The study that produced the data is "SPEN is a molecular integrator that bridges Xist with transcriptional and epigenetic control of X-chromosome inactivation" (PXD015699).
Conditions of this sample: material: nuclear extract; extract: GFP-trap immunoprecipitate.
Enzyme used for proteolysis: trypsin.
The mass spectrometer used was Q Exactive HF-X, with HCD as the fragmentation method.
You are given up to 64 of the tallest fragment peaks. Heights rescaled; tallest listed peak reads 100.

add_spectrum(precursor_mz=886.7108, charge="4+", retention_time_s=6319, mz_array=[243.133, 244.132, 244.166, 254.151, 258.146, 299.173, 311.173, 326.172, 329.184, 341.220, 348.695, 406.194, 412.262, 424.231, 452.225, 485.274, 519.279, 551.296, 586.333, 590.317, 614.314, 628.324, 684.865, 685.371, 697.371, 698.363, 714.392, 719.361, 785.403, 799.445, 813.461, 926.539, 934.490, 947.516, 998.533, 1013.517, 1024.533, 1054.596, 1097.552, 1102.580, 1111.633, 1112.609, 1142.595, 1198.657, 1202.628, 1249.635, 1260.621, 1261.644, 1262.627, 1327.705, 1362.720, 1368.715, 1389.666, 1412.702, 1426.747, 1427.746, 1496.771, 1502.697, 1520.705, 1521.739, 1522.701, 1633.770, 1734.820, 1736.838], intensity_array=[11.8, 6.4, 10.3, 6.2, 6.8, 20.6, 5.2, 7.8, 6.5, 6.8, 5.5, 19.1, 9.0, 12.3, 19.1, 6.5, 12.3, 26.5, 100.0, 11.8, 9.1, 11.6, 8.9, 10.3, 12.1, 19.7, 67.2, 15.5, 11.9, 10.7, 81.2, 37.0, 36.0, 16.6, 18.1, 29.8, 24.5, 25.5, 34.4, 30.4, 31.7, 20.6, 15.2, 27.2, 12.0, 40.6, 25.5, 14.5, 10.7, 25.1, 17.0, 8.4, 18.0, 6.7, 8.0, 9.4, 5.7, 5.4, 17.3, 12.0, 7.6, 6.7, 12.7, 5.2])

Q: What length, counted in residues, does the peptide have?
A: It contains 32 residues.

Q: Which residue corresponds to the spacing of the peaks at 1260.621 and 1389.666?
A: Peak-to-peak difference 129.045; matches glutamate (E), residue mass 129.043.

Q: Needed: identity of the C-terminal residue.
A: That is lysine (K).

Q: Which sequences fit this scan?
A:
* SAVGHVFSLDKNLQSLITLMEYYSKEALGDSK [0.99]

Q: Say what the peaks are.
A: 934.490 [y9], 1097.552 [y10], 1013.517 [b10], 551.296 [b6], 1260.621 [y11], 1024.533 [y18++], 698.363 [b7], 406.194 [y4], 452.225 [b5], 1389.666 [y12], 1520.705 [y13], 947.516 [b18-NH3++], 719.361 [y7], 1142.595 [b21++], 1734.820 [y15], 424.231 [y8++], 519.279 [y5], 785.403 [b8], 590.317 [y6], 628.324 [b12++], 685.371 [b13++ 13C], 684.865 [b13++], 1368.715 [b13], 258.146 [b3], 1633.770 [y14], 329.184 [int LQS], 1496.771 [b14], 1502.697 [y13-H2O], 311.173 [int LQS-H2O]

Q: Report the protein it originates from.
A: Protein virilizer homolog (Virma, A2AIV2), residues 809 to 840.

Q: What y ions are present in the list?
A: y4, y5, y6, y7, y8, y9, y10, y11, y12, y13, y14, y15 and y18.

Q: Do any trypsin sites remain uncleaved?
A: 2 in total, after K11 and K25.

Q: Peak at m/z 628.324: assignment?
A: The signal at m/z 628.324 is annotated b12++: the first 12 residues (SAVGHVFSLDKN), charge 2+.